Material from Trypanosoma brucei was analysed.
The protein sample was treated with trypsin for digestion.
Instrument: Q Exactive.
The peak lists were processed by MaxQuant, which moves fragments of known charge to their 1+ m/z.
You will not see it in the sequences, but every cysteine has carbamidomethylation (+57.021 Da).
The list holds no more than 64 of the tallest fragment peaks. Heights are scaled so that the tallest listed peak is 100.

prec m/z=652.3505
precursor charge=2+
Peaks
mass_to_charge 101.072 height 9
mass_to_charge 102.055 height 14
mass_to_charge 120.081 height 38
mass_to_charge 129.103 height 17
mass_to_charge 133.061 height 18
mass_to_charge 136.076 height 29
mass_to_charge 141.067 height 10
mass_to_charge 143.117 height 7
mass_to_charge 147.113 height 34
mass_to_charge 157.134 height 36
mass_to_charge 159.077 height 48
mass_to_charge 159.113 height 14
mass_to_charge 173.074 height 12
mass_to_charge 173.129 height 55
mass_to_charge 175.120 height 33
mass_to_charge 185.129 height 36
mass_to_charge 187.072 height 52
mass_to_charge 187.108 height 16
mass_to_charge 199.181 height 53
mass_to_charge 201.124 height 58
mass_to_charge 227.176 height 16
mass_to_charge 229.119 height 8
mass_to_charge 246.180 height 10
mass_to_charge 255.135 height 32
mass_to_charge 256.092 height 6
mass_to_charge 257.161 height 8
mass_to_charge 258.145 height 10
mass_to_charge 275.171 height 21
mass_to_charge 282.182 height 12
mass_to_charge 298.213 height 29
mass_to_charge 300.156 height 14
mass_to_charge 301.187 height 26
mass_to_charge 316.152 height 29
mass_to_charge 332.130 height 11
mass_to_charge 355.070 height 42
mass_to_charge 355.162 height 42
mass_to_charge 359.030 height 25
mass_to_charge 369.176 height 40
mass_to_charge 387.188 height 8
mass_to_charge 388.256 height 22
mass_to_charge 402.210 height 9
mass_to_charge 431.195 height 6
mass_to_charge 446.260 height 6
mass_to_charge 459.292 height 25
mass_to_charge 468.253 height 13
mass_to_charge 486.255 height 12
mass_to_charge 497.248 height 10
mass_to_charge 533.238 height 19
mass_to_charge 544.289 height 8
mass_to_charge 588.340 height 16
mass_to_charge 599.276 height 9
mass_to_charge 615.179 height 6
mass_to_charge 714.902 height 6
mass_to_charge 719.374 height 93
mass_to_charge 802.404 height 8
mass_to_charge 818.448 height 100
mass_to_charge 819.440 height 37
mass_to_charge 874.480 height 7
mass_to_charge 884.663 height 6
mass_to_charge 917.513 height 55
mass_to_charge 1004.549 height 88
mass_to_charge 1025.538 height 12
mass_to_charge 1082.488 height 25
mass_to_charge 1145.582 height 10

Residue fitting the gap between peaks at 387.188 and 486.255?
The observed gap, 99.067, agrees with the residue mass of valine (V), 99.068.

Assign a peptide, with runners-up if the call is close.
{"N[+0.9840]ALSVVMEALQK": "99%"}

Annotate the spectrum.
  101.072 imm Q
  102.055 imm E
  129.103 y(1)-H2O
  147.113 y(1)
  157.134 int. AL-CO
  159.077 a(2)
  159.113 int. SV-CO
  173.129 int. LS-CO
  185.129 int. AL
  187.072 b(2)
  187.108 int. SV
  201.124 int. LS
  257.161 y(2)-H2O
  258.145 y(2)-NH3
  275.171 y(2)
  300.156 b(3)
  332.130 int. MEA
  369.176 b(4)-H2O
  387.188 b(4)
  388.256 y(3)
  431.195 int. VMEA
  459.292 y(4)
  468.253 b(5)-H2O
  486.255 b(5)
  588.340 y(5)
  719.374 y(6)
  818.448 y(7)
  917.513 y(8)
  1004.549 y(9)

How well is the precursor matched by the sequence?
The deviation from the calculated m/z of 652.3499 is +0.8 ppm.